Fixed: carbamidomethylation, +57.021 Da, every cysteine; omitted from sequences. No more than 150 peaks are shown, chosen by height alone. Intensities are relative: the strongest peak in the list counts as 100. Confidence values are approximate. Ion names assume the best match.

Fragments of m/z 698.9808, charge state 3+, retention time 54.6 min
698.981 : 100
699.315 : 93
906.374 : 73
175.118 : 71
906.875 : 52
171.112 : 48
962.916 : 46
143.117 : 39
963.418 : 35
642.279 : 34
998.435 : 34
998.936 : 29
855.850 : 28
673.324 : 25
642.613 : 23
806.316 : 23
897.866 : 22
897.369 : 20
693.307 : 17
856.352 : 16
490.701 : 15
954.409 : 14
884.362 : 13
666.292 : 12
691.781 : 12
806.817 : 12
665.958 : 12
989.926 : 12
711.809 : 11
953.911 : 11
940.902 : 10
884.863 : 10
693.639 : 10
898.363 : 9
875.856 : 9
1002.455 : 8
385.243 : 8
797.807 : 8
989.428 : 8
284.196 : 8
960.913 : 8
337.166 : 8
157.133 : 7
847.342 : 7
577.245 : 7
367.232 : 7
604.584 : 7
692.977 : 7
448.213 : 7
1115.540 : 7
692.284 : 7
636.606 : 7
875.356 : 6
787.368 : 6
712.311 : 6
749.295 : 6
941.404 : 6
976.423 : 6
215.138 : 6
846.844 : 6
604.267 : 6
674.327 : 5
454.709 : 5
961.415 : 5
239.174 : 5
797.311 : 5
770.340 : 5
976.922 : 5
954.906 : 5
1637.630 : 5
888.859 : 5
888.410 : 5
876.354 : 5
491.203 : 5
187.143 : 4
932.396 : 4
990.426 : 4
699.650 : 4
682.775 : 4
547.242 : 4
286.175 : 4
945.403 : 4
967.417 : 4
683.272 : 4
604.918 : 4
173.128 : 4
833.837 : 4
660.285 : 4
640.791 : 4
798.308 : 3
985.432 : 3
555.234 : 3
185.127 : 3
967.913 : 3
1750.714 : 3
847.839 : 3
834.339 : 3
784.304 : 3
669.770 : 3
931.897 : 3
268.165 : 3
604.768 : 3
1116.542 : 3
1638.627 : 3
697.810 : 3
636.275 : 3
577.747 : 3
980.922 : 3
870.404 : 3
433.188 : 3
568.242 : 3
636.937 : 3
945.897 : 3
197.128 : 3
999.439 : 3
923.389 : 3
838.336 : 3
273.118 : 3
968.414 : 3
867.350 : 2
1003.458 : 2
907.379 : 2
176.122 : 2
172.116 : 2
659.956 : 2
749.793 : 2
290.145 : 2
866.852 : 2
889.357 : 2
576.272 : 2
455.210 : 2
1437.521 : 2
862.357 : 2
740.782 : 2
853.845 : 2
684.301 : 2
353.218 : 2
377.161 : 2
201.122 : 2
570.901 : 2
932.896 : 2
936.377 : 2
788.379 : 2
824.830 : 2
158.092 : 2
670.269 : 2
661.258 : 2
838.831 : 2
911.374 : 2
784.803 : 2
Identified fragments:
175.118 y1
290.145 y2
448.213 y4
576.272 y5
673.324 y6
337.166 y6++
787.368 y7
888.410 y8
1002.455 y9
1115.540 y10
749.295 y13++
806.316 y14++
855.850 y15++
906.374 y16++
604.584 y16+++
962.916 y17++
642.279 y17+++
998.435 y18++
665.958 y18+++
171.112 b2
284.196 b3
385.243 b4
158.092 y1-NH3
273.118 y2-NH3
770.340 y7-NH3
870.404 y8-H2O
985.432 y9-NH3
740.782 y13-NH3++
797.311 y14-H2O++
797.807 y14-NH3++
846.844 y15-H2O++
847.342 y15-NH3++
897.369 y16-H2O++
953.911 y17-H2O++
989.428 y18-H2O++
989.926 y18-NH3++
367.232 b4-H2O
143.117 a2
692.977 parent-H2O+++
693.307 parent-NH3+++
698.981 parent+++
157.133 int(AI-CO)
173.128 int(TV-CO)
185.127 int(AI)
187.143 int(IT-CO)
197.128 int(IT-H2O)
201.122 int(TV)
215.138 int(IT)
268.165 int(AIT-H2O)
286.175 int(AIT)
172.116 b2 13C
176.122 y1 13C
604.918 y16+++ 13C
642.613 y17+++ 13C
666.292 y18+++ 13C
674.327 y6 13C
693.639 parent-NH3+++ 13C
699.315 parent+++ 13C
699.650 parent+++ 13C2
749.793 y13++ 13C
798.308 y14-NH3++ 13C
806.817 y14++ 13C
847.839 y15-NH3++ 13C
856.352 y15++ 13C
897.866 y16-H2O++ 13C
898.363 y16-H2O++ 13C2
906.875 y16++ 13C
907.379 y16++ 13C2
954.409 y17-H2O++ 13C
954.906 y17-H2O++ 13C2
963.418 y17++ 13C
990.426 y18-NH3++ 13C
998.936 y18++ 13C
999.439 y18++ 13C2
1003.458 y9 13C
1116.542 y10 13C
Suggested sequence: VAITVNDNDLNTNPQGTDR plus a calcium ion in place of two protons (+37.947 Da), site not determined, probability 0.90
Protein match: Uncharacterized protein (NVIE_016740, A0A060HS03)
Position in protein: 849-867
Observed mass: 2093.921 Da

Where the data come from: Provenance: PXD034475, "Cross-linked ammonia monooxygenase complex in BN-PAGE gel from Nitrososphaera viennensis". Derived from Nitrososphaera viennensis EN76. Recorded for this sample: strain: EN76; material: membrane protein complex (ammonia monooxygenase band); treatment: DSSO cross-linking; medium: freshwater medium with ammonium chloride and pyruvate, continuous culture; extract: DDM membrane extract, BN-PAGE band 7. Proteins were subjected to digestion with trypsin. MS2 spectra: HCD, acquired on Q Exactive HF.